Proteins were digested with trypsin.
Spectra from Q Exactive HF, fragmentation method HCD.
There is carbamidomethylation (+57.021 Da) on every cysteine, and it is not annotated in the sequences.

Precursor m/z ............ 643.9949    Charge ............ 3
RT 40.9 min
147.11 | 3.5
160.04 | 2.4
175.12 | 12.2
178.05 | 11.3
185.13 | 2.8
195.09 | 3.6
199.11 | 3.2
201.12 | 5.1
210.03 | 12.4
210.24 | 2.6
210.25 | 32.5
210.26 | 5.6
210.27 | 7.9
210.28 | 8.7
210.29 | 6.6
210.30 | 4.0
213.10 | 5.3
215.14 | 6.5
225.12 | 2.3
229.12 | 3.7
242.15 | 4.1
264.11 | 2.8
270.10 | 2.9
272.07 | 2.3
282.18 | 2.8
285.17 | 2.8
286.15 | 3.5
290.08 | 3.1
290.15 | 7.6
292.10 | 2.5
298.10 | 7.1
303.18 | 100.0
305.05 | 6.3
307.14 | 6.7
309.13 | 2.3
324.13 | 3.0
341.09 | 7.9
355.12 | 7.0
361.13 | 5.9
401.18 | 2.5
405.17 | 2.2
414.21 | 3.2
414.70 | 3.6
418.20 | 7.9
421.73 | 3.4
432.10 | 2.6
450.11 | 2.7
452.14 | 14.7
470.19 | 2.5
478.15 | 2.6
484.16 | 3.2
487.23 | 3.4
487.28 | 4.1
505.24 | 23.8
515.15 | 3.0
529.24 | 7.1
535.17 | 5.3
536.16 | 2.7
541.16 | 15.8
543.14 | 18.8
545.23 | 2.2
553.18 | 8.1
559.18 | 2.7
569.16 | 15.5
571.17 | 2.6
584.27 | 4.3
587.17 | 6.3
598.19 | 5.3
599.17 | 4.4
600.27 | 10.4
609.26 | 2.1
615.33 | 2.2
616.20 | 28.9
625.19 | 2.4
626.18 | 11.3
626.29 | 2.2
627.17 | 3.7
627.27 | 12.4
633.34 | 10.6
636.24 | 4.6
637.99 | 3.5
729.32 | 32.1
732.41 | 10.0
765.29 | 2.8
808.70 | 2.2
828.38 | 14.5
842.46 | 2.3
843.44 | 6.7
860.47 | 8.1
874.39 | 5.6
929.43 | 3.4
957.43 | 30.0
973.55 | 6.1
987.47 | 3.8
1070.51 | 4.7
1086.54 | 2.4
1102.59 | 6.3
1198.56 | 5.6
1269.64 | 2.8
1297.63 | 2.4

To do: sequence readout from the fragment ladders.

Precursor at m/z 643.9949 and 3+, hence neutral mass 1928.963 Da.

The y ladder begins at 19.018 (water plus a proton) and is read from the C-terminus:
y1 147.11: +128.09 = K
y2 307.14: +160.03 = C(+57.02)
y4 505.24: +198.10 = a mass that would fit P + T
y5 633.34: +128.10 = K
y6 732.41: +99.07 = V
y7 860.47: +128.06 = Q
y8 973.55: +113.08 = L/I
y9 1102.59: +129.04 = E
What is left from the last y ion to MH+: 827.38 = residues not identified by this step

b-ion series, N-terminus onward, starting at 1.007 (a proton):
b ion 414.21: +413.20 = residues not identified by this step
b ion 529.24: +115.03 = D
b ion 600.27: +71.03 = A
b ion 729.32: +129.05 = E
b ion 828.38: +99.06 = V
b ion 957.43: +129.05 = E
b ion 1070.51: +113.08 = L/I
b ion 1198.56: +128.05 = Q
b ion 1297.63: +99.07 = V

Partial sequence: (413.20 Da)DAEVELQVK(198.10 Da)CK. Each L may be isoleucine.

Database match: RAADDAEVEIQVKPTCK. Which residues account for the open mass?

The gap of 413.20 is RAAD, calculated 413.202.
The gap of 198.10 is PT, calculated 198.100.
Calculated mass 1928.963 Da; observed 1928.963 Da.

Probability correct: 99%
Identified fragments: 147.11 y1; 307.14 y2; 505.24 y4; 633.34 y5; 732.41 y6; 860.47 y7; 973.55 y8; 487.28 y8 2+; 1102.59 y9; 414.21 b4; 529.24 b5; 600.27 b6; 729.32 b7; 828.38 b8; 414.70 b8 2+; 957.43 b9; 1070.51 b10; 1198.56 b11; 1297.63 b12; 487.23 y4-H2O; 615.33 y5-H2O; 842.46 y7-H2O; 843.44 y7-NH3; 421.73 y7-H2O 2+; 929.43 a9; 637.99 prec-H2O 3+